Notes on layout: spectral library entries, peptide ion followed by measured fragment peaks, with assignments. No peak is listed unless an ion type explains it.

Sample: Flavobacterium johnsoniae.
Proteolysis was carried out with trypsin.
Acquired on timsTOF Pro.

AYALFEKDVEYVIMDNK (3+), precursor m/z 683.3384
1) 207.110(7%) = a2+
2) 261.155(13%) = y2+
3) 306.144(13%) = b3+
4) 376.184(15%) = y3+
5) 419.228(3%) = b4+
6) 490.203(4%) = y4-NH3+
7) 507.224(34%) = y4+
8) 520.236(5%) = int. FEKD
9) 566.291(11%) = b5+
10) 583.793(4%) = b10++
11) 620.306(98%) = y5+
12) 695.338(6%) = b6+
13) 719.375(47%) = y6+
14) 882.433(49%) = y7+
15) 898.445(5%) = y15-H2O++
16) 938.458(10%) = b8+
17) 1009.526(12%) = a9+
18) 1011.491(8%) = y8+
19) 1037.518(14%) = b9+
20) 1110.528(5%) = y9+
21) 1166.565(27%) = b10+
22) 1428.688(3%) = b12+
23) 1464.706(8%) = y12-H2O+
24) 1482.712(7%) = y12+
25) 1629.775(28%) = y13+
26) 1725.841(4%) = y14-NH3+
27) 1742.869(45%) = y14+
28) 1813.903(100%) = y15+
29) 1976.957(8%) = y16+
Est. probability: 0.99

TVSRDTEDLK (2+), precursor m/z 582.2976
1) 260.197(2%) = y2+
2) 375.225(1%) = y3+
3) 395.193(1%) = b7++
4) 504.264(1%) = y4+
5) 559.287(2%) = b5+
6) 573.294(2%) = precursor-H2O++
7) 904.406(28%) = b8+
8) 946.451(2%) = y8-NH3+
9) 963.461(1%) = y8+
10) 1017.487(5%) = b9+
11) 1163.592(100%) = precursor+
Est. probability: 0.99